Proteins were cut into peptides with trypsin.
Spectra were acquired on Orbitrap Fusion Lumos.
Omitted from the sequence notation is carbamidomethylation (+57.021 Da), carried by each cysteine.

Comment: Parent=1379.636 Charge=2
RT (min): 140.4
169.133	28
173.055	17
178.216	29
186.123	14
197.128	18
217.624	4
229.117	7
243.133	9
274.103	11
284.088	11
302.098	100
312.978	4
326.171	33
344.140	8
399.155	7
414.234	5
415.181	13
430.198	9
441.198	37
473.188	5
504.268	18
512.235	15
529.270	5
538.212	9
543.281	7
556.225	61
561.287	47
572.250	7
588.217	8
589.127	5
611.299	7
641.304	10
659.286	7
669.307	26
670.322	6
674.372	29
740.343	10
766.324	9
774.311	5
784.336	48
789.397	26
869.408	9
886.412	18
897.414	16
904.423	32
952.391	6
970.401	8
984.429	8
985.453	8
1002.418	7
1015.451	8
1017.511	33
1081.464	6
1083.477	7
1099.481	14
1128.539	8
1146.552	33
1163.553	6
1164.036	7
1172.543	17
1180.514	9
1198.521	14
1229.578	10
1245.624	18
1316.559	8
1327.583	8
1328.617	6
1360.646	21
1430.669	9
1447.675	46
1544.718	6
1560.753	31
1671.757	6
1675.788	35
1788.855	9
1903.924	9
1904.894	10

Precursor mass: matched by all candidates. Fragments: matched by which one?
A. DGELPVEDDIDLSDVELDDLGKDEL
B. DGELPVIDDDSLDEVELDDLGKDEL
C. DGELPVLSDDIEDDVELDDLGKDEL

A (DGELPVEDDIDLSDVELDDLGKDEL).

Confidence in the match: near certain
Assigned peaks:
y4	504.268
y5	561.287
y6	674.372
y7	789.397
y8	904.423
y9	1017.511
y10	1146.552
y11	1245.624
y12	1360.646
y13	1447.675
y14	1560.753
y15	1675.788
y16	1788.855
y17	1903.924
y21^2	1172.543
b2	173.055
b3	302.098
b4	415.181
b5	512.235
b6	611.299
b7	740.343
b9	970.401
b10	1083.477
b11	1198.521
y2-H2O	243.133
y5-H2O	543.281
y8-H2O	886.412
y10-H2O	1128.539
y13-NH3	1430.669
y21-H2O^2	1163.553
y21-NH3^2	1164.036
b3-H2O	284.088
b9-H2O	952.391
b11-H2O	1180.514
a3	274.103
PV-CO internal	169.133
GK internal	186.123
PV internal	197.128
VE internal	229.117
PVE internal	326.171
DLGK internal	414.234
PVED internal	441.198
EDDI internal	473.188
PVEDD internal	556.225
PVEDDI internal	669.307